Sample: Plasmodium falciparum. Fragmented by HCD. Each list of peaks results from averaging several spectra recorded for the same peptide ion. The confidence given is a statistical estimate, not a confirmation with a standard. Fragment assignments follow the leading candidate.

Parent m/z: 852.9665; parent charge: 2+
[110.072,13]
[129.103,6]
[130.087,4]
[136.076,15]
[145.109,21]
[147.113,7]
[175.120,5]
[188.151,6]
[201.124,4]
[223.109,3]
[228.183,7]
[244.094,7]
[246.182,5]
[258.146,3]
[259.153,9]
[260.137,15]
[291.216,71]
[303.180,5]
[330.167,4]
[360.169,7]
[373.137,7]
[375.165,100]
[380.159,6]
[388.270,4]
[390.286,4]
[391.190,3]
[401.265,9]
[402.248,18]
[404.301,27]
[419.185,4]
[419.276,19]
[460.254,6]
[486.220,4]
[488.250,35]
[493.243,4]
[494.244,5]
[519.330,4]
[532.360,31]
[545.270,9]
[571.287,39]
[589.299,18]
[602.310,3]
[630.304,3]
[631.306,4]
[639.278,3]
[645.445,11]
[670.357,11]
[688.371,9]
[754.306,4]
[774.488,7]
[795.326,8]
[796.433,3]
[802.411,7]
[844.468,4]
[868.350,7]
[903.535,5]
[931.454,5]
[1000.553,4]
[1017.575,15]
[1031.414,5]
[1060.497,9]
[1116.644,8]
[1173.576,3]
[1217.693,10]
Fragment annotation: cleaved tag at 145.109, int TV at 201.124, int NE at 244.094, b1 at 260.137, y1 at 291.216, int DIT at 330.167, int NEE at 373.137, b2 at 375.165, y2-H2O at 401.265, y2-NH3 at 402.248, y2 at 419.276, a3 at 460.254, int NEEI at 486.220, b3 at 488.250, y3 at 532.360, b4-H2O at 571.287, b4 at 589.299, y4 at 645.445, b5-H2O at 670.357, b5 at 688.371, y5 at 774.488, b6 at 802.411, y6 at 903.535, b7 at 931.454, y7-NH3 at 1000.553, y7 at 1017.575, b8 at 1060.497, y8 at 1116.644, b9 at 1173.576, y9 at 1217.693
Leading candidate: [iTRAQ4plex]-DDITVNEEILQK[iTRAQ4plex] (secure)
Modifications: an iTRAQ 4-plex tag on the N-terminus and an iTRAQ 4-plex tag on K12
Calculated mass: 1703.9185 Da
Order not fixed by the main ion series: none